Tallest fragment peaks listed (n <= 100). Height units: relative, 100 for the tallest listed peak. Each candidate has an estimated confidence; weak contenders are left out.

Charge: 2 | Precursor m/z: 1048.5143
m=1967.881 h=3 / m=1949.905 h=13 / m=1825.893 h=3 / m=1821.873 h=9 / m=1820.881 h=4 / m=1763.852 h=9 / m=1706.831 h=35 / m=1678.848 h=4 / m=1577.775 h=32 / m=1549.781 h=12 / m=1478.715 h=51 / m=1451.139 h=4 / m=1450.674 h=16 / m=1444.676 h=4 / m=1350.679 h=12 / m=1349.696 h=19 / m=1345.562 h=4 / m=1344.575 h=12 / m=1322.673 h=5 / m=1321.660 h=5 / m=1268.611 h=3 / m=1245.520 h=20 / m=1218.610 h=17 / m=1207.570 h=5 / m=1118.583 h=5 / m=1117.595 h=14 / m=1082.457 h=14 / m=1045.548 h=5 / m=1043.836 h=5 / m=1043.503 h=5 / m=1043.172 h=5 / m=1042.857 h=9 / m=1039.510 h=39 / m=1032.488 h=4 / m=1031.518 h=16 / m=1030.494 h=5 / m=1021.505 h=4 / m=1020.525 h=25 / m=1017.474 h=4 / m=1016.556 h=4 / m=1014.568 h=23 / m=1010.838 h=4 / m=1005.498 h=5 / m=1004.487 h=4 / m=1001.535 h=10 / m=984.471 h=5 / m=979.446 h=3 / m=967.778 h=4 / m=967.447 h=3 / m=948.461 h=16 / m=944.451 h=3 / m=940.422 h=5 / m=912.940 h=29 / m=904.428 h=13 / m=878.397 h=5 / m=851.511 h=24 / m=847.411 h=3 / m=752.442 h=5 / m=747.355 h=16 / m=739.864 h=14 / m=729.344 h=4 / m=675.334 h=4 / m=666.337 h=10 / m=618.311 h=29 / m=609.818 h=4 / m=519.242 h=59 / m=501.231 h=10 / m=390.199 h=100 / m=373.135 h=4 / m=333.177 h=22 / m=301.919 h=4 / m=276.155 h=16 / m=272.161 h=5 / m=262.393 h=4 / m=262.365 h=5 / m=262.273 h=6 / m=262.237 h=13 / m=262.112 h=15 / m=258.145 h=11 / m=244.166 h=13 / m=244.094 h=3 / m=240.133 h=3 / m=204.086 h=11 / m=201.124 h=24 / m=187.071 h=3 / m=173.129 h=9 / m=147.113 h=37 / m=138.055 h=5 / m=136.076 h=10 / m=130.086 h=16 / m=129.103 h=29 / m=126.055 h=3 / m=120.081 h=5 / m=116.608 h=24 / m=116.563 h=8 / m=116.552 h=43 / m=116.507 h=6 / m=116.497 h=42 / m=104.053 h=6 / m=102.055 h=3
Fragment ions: 102.055 [imm(E)] | 104.053 [imm(M)] | 129.103 [y1-18] | 130.086 [y1-17] | 136.076 [imm(Y)] | 147.113 [y1] | 173.129 [a2] | 187.071 [internal EG] | 201.124 [b2] | 244.094 [internal EGG] | 244.166 [a3] | 258.145 [y2-18] | 272.161 [b3] | 276.155 [y2] | 333.177 [y3] | 373.135 [internal EGGE] | 390.199 [y4] | 501.231 [y5-18] | 519.242 [y5] | 609.818 [b11^2] | 618.311 [y6] | 666.337 [b12-18^2] | 675.334 [b12^2] | 729.344 [y13^2] | 739.864 [b13^2] | 747.355 [y7] | 752.442 [b7] | 851.511 [b8] | 878.397 [y8] | 904.428 [y16-17^2] | 912.940 [y16^2] | 948.461 [y17^2] | 979.446 [y9] | 1014.568 [b9] | 1039.510 [parent-18^2] | 1082.457 [y10] | 1117.595 [b10] | 1218.610 [b11] | 1245.520 [y11] | 1344.575 [y12] | 1349.696 [b12] | 1478.715 [b13] | 1549.781 [a14] | 1577.775 [b14] | 1706.831 [b15] | 1763.852 [b16] | 1820.881 [b17] | 1949.905 [b18]
Putative peptide: SLAPNRIVYCTMEVEGGEK (99%)
Modifications: none | Elemental formula: C89H146N24O30S2 | Matched intensity: 68% | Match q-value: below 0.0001 | Protein match: Calcium-dependent secretion activator 1 (Cadps, Q80TJ1) | Residues: 410-428 | Organism: Mus musculus | Observed mass: 2095.014 Da | Residues whose order the peaks leave open: S1-L2, P4-R6

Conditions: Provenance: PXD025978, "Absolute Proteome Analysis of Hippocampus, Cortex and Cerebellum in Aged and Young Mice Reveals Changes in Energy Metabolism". The specimen is from Mus musculus. Conditions of this sample: strain: C57BL/10J; extract: SDS lysate, MED FASP LysC and trypsin digest. The enzyme used for digestion was trypsin. Fragment spectra were generated by HCD and measured on Q Exactive HF.